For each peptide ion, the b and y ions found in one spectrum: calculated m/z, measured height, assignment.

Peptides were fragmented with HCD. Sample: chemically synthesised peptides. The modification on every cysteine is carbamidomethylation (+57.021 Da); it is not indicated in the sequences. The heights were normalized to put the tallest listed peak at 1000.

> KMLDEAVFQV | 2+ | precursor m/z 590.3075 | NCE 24
118.0863 <60> y(1) / 246.1448 <150> y(2) / 344.6703 <10> b(6)²⁺ / 373.2268 <30> b(3) / 393.2133 <140> y(3) /
394.2046 <50> b(7)²⁺ / 467.7388 <120> b(8)²⁺ / 488.2537 <20> b(4) / 492.2816 <20> y(4) / 531.7681 <80> b(9)²⁺ /
617.2963 <40> b(5) / 688.3334 <160> b(6) / 787.4019 <1000> b(7) / 807.3883 <10> y(7) / 934.4703 <460> b(8) /
1062.5288 <190> b(9)

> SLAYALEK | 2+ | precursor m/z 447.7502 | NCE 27
147.1128 <30> y(1) / 201.1234 <390> b(2) / 272.1605 <70> b(3) / 276.1554 <80> y(2) / 389.2395 <80> y(3) /
404.2342 <20> y(7)²⁺ / 460.2766 <130> y(4) / 623.3399 <230> y(5) / 694.3770 <1000> y(6) / 807.4611 <20> y(7)

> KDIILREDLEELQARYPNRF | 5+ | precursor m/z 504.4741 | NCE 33
166.0863 <20> y(1) / 244.1292 <60> b(2) / 267.1452 <10> y(4)²⁺ / 357.2133 <70> b(3) / 388.8806 <10> y(9)³⁺ /
426.7274 <40> y(6)²⁺ / 434.7662 <10> b(7)²⁺ / 436.2303 <20> y(3) / 462.2459 <460> y(7)²⁺ / 470.2973 <30> b(4) /
492.2797 <520> b(8)²⁺ / 526.2752 <1000> y(8)²⁺ / 533.2831 <100> y(4) / 548.8217 <230> b(9)²⁺ / 582.8173 <340> y(9)²⁺ /
613.3430 <170> b(10)²⁺ / 647.3386 <250> y(10)²⁺ / 677.8643 <130> b(11)²⁺ / 696.3464 <30> y(5) / 711.8599 <30> y(11)²⁺ /
983.5520 <40> b(8)

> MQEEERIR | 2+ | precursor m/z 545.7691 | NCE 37
175.1190 <1000> y(1) / 260.1064 <690> b(2) / 287.1770 <480> y(4)²⁺ / 288.2030 <290> y(2) / 351.6983 <410> y(5)²⁺ /
389.1489 <170> b(3) / 416.2196 <150> y(6)²⁺ / 444.3041 <200> y(3) / 480.2489 <560> y(7)²⁺ / 518.1915 <50> b(4) /
573.3467 <180> y(4) / 647.2341 <20> b(5) / 702.3893 <150> y(5) / 803.3352 <410> b(6) / 831.4319 <340> y(6) /
916.4193 <90> b(7) / 959.4905 <80> y(7)

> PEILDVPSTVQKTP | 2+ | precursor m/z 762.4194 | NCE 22
116.0706 <70> y(1) / 217.1183 <110> y(2) / 227.1026 <180> b(2) / 340.1867 <150> b(3) / 345.2133 <80> y(3) /
453.2708 <100> b(4) / 473.2718 <80> y(4) / 568.2977 <190> b(5) / 649.3718 <60> y(12)²⁺ / 667.3661 <390> b(6) /
704.8878 <1000> b(13)²⁺ / 857.4727 <410> y(8) / 956.5411 <130> y(9) / 1051.5670 <70> b(10) / 1071.5681 <100> y(10) /
1179.6256 <80> b(11) / 1184.6521 <90> y(11) / 1297.7362 <50> y(12) / 1307.7206 <70> b(12)

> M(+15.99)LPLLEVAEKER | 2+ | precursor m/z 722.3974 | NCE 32
175.1190 <60> y(1) / 261.1267 <190> b(2) / 304.1616 <30> y(2) / 358.1795 <60> b(3) / 432.2565 <70> y(3) /
471.2636 <70> b(4) / 487.2693 <90> y(8)²⁺ / 543.8113 <50> y(9)²⁺ / 561.2991 <60> y(4) / 584.3477 <30> b(5) /
592.3377 <1000> y(10)²⁺ / 632.3362 <200> y(5) / 648.8797 <30> y(11)²⁺ / 713.3902 <20> b(6) / 731.4046 <210> y(6) /
860.4472 <330> y(7) / 973.5313 <320> y(8) / 1086.6154 <100> y(9) / 1183.6681 <830> y(10) / 1296.7522 <20> y(11)

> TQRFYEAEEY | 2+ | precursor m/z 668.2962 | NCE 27
182.0812 <450> y(1) / 230.1135 <30> b(2) / 311.1237 <70> y(2) / 386.2146 <60> b(3) / 413.1981 <50> b(6)²⁺ /
448.7167 <120> b(7)²⁺ / 511.2035 <20> y(4) / 513.2380 <100> b(8)²⁺ / 533.2831 <60> b(4) / 577.7593 <40> b(9)²⁺ /
696.3464 <150> b(5) / 825.3890 <460> b(6) / 896.4261 <510> b(7) / 1025.4686 <1000> b(8) / 1106.4789 <50> y(8) /
1154.5112 <480> b(9)

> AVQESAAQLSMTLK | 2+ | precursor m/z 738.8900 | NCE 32
147.1128 <500> y(1) / 171.1128 <530> b(2) / 260.1969 <182> y(2) / 299.1714 <591> b(3) / 361.2445 <333> y(3) /
428.2140 <197> b(4) / 492.2850 <258> y(4) / 515.2460 <76> b(5) / 579.3171 <742> y(5) / 586.2831 <76> b(6) /
657.3203 <76> b(7) / 692.4011 <561> y(6) / 785.3788 <45> b(8) / 820.4597 <439> y(7) / 891.4968 <773> y(8) /
898.4629 <61> b(9) / 962.5339 <591> y(9) / 1049.5659 <1000> y(10) / 1178.6085 <697> y(11) / 1306.6671 <151> y(12)

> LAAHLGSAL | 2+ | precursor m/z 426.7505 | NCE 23
132.1019 <1000> y(1) / 185.1284 <240> b(2) / 203.1390 <260> y(2) / 290.1711 <20> y(3) / 325.6847 <60> b(7)²⁺ /
361.2032 <130> b(8)²⁺ / 393.2245 <90> b(4) / 460.2766 <40> y(5) / 506.3085 <110> b(5) / 563.3300 <70> b(6) /
597.3355 <30> y(6) / 650.3621 <250> b(7) / 668.3726 <310> y(7) / 721.3992 <570> b(8) / 739.4097 <260> y(8)

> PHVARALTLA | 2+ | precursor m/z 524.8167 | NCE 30
203.1390 <120> y(2) / 235.1190 <920> b(2) / 334.1874 <90> b(3) / 373.2270 <140> b(7)²⁺ / 423.7509 <510> b(8)²⁺ /
476.2903 <870> y(9)²⁺ / 480.2929 <320> b(9)²⁺ / 715.4461 <390> y(7) / 745.4468 <90> b(7) / 814.5145 <1000> y(8) /
846.4944 <210> b(8) / 951.5734 <120> y(9)

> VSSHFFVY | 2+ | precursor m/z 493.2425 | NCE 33
182.0812 <1000> y(1) / 187.1077 <30> b(2) / 281.1496 <100> y(2) / 353.1714 <20> b(6)²⁺ / 411.1987 <170> b(4) /
558.2671 <500> b(5) / 705.3355 <780> b(6) / 804.4039 <140> b(7) / 886.4094 <30> y(7)

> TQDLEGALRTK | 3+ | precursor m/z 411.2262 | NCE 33
147.1128 <50> y(1) / 230.1135 <150> b(2) / 248.1605 <50> y(2) / 259.1765 <40> y(4)²⁺ / 294.6950 <50> y(5)²⁺ /
323.2057 <140> y(6)²⁺ / 345.1405 <120> b(3) / 387.7271 <110> y(7)²⁺ / 404.2616 <150> y(3) / 444.2691 <80> y(8)²⁺ /
458.2245 <30> b(4) / 492.7591 <40> b(9)²⁺ / 501.7826 <90> y(9)²⁺ / 517.3456 <300> y(4) / 565.8118 <10> y(10)²⁺ /
588.3828 <160> y(5) / 645.4042 <1000> y(6) / 774.4468 <570> y(7) / 887.5309 <60> y(8) / 1002.5579 <30> y(9)

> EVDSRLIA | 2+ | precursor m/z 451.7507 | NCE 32
203.1390 <60> y(2) / 229.1183 <40> b(2) / 472.3242 <50> y(4) / 559.3562 <360> y(5) / 587.2784 <50> b(5) /
674.3832 <1000> y(6) / 700.3624 <80> b(6) / 773.4516 <50> y(7) / 813.4465 <20> b(7)

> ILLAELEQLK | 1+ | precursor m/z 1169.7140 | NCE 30
147.1128 <40> y(1) / 227.1754 <460> b(2) / 260.1969 <120> y(2) / 340.2595 <300> b(3) / 388.2554 <390> y(3) /
411.2966 <190> b(4) / 517.2980 <690> y(4) / 540.3392 <1000> b(5) / 630.3821 <600> y(5) / 653.4232 <470> b(6) /
759.4247 <260> y(6) / 782.4658 <480> b(7) / 830.4618 <360> y(7) / 910.5244 <570> b(8) / 943.5459 <220> y(8) /
1023.6085 <220> b(9) / 1056.6299 <80> y(9)